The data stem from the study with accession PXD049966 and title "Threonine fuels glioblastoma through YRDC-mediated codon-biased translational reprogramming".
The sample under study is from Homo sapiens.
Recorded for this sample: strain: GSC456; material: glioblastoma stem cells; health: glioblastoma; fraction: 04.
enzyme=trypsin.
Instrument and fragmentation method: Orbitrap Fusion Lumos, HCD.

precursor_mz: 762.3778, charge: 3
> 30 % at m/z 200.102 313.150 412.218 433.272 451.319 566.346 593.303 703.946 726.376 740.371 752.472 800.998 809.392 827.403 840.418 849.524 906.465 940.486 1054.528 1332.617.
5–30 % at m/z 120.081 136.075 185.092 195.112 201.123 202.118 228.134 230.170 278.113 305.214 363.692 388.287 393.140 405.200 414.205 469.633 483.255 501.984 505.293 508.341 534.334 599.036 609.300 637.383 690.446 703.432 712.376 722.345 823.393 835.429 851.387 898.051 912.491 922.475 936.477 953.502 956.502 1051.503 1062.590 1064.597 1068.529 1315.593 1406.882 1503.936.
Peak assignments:
immonium F 120.081
immonium Y 136.075
SL internal 201.123
LN internal 228.134
NY internal 278.113
whole tag 305.214
y3++ 363.692
NYD internal 393.140
b1+ 433.272
y1+ 451.319
y2+ 566.346
b2+ 593.303
a3+ 712.376
y3+ 726.376
b3+ 740.371
b4-H2O+ 809.392
y4-NH3+ 823.393
b4+ 827.403
y4+ 840.418
a5+ 912.491
b5-H2O+ 922.475
y5-NH3+ 936.477
b5+ 940.486
y5+ 953.502
y6-NH3+ 1051.503
b6+ 1054.528
y6+ 1068.529
b8-NH3+ 1315.593
b8+ 1332.617
Interpretation: (tmtpro)-QC(cam)FSLNYDLNC(cam)DK(tmtpro), 0.99
Modified residues: a TMTpro tag on the N-terminus, carbamidomethylation on C2, carbamidomethylation on C11 and a TMTpro tag on K13; Calculated monoisotopic mass: 2284.1113 Da; Precursor error: +0.1 ppm; Intensity explained: 56%; Backbone bonds with an ion: 12 of 12; Protein match: Mitofusin-2 (MFN2, O95140); Species: Homo sapiens; Observed mass: 2284.112 Da